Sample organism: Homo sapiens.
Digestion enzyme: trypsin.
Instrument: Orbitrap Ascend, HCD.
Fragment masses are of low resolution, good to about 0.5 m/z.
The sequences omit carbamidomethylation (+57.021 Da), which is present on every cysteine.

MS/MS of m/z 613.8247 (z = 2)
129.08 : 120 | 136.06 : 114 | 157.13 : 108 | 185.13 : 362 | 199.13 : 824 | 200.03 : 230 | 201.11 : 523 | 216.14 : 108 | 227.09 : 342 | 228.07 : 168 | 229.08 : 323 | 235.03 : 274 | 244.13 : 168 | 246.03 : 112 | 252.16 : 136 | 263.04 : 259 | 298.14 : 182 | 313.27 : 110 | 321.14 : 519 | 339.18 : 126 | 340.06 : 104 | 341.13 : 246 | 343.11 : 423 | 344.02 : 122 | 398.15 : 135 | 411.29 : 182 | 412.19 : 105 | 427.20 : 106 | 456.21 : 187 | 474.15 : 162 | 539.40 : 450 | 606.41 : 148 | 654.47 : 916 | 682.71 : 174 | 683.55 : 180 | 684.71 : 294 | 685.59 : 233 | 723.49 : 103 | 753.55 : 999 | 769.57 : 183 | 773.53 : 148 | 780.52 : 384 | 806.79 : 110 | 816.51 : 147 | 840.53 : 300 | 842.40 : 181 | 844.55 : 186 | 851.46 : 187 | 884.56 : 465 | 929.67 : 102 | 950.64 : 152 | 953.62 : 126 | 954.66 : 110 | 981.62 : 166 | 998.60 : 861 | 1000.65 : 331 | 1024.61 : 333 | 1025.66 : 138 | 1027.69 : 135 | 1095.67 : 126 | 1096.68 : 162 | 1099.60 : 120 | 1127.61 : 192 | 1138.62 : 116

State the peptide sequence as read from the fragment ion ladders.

Precursor: m/z 613.8247; charge: 2+; neutral mass: 1225.635 Da.

Beginning at water plus a proton (19.018), read the y ions from the C-terminus:
y? 185.13: +166.11 = a gap, not read here
y? 298.14: +113.01 = L/I
y? 411.29: +113.15 = L/I
y? 539.40: +128.11 = K/Q
y? 654.47: +115.07 = D
y? 753.55: +99.08 = V
y? 884.56: +131.01 = M
y? 998.60: +114.04 = N
y? 1127.61: +129.01 = E
Remainder from the last y ion to MH+: 99.03 = V

Reading the b ions from the N-terminus, with a proton (1.007) as the start:
b2 229.08: +228.07 = tentatively D + L/I, or E + V, or M + P, or N + N, order unknown
b3 343.11: +114.03 = N
b4 474.15: +131.04 = M
b? 816.51: +342.36 = tentatively R + W, order unknown
End of the b ladder to MH+ - H2O: 392.12 = a gap, not read here

So far the sequence reads VENMVD(K/Q)LL[gap 166.11], with masses in place of the unread parts. Leu and Ile weigh the same, so both are written L.

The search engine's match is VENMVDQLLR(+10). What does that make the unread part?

166.11 Da is R(+10), whose residues add up to 166.109.
Total: 1225.636 Da calculated, 1225.635 Da from the precursor.

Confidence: 99%
Ion assignments: 753.55 (y6), 654.47 (y5), 998.60 (y8), 201.11 (a2), 884.56 (y7), 539.40 (y4), 343.11 (b3), 185.13 (y1), 1024.61 (b9-H2O), 229.08 (b2), 1127.61 (y9), 456.21 (b4-H2O), 411.29 (y3), 298.14 (y2), 474.15 (b4), 816.51 (b7), 1025.66 (b9-H2O+i)